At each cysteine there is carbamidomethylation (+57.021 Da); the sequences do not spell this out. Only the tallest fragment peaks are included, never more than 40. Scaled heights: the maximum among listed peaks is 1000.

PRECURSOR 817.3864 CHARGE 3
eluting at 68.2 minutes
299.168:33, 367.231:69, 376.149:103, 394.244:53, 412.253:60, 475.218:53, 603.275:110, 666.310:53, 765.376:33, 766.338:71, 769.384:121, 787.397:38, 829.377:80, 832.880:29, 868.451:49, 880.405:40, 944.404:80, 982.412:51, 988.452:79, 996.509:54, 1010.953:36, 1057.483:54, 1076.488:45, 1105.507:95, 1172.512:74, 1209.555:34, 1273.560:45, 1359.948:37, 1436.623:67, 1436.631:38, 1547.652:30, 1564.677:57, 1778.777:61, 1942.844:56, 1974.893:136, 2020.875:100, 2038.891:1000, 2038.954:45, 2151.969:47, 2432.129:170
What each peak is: {"299.168": "b3", "376.149": "internal PYD", "394.244": "b4-18", "412.253": "b4", "475.218": "internal PYDV", "603.275": "internal PYDVQ", "666.310": "y5", "765.376": "y6-64", "766.338": "internal PYDVQY", "769.384": "b7-18", "787.397": "b7", "829.377": "y6", "868.451": "b8-18", "880.405": "y7-64", "944.404": "y7", "996.509": "b9-18", "1010.953": "y16-18^2+", "1057.483": "y8", "1076.488": "y17^2+", "1172.512": "y9", "1209.555": "y10-64", "1273.560": "y10", "1436.623": "y11", "1547.652": "y12-17", "1564.677": "y12", "1778.777": "y14", "1974.893": "y16-64", "2020.875": "y16-18", "2038.891": "y16", "2151.969": "y17"}
Suggested sequence: QIGIPYDVQYTDIDYM(+15.99)EDKK
Probability: 99%
Other contenders: -
Modified residues: oxidation on M16 | Molecular formula: C109H164N24O38S | Precursor error: +0.6 ppm | Share of listed intensity explained: 81% | Backbone bonds with an ion: 12 of 19 | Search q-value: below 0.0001 | Residues the ladder does not order: Q1-G3, P5-Y6, M16-K20

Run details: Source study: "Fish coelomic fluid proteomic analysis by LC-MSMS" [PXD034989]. The proteins had been digested by trypsin. Mass spectrometer used: timsTOF Pro.